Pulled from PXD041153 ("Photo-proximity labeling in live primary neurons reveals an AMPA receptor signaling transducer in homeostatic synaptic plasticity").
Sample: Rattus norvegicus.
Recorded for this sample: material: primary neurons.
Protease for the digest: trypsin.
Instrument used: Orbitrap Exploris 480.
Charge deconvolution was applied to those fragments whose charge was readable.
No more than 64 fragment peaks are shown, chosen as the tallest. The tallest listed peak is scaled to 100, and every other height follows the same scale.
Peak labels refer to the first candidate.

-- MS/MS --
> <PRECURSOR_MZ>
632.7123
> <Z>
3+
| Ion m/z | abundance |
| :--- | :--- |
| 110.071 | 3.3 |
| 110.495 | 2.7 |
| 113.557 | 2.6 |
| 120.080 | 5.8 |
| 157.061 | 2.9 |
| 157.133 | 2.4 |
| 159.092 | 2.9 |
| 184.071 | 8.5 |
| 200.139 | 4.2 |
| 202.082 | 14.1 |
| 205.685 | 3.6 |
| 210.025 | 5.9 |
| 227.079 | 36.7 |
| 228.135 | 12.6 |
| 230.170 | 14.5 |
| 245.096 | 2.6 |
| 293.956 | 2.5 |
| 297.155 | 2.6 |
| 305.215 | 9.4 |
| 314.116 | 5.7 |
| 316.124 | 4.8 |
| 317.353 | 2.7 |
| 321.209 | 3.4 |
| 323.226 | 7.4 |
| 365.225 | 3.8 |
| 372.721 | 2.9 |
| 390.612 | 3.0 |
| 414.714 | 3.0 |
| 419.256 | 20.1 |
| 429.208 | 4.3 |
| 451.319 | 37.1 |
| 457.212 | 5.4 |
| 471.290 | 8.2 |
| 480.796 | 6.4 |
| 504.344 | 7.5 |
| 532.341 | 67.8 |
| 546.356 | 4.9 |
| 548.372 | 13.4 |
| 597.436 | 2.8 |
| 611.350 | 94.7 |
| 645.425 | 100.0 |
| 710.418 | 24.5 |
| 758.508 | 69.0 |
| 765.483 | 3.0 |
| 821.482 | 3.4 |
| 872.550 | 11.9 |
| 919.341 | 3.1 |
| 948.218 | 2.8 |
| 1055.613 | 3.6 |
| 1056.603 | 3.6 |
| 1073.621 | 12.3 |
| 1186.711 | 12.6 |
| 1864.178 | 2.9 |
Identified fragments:
y(1): 451.319
y(2): 611.350
y(3): 710.418
b(1): 419.256
b(2): 532.341
b(3): 645.425
b(4): 758.508
b(5): 872.550
b(7): 1073.621
b(8): 1186.711
b(7)-H2O: 1055.613
b(7)-NH3: 1056.603
a(2): 504.344
int(NS-H2O): 184.071
int(IN-CO): 200.139
int(NS): 202.082
int(IN): 228.135
int(NSN): 316.124
int(INSN): 429.208
intact tag: 305.215
Peptide call: (tmtpro)-NILINSNLVC(cam)K(tmtpro) (99%)
Molecular formula: C71[13C]14H148N18[15N]4O23S
Precursor error: -0.5 ppm
Matched intensity: 74%
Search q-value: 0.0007
Observed mass: 1895.115 Da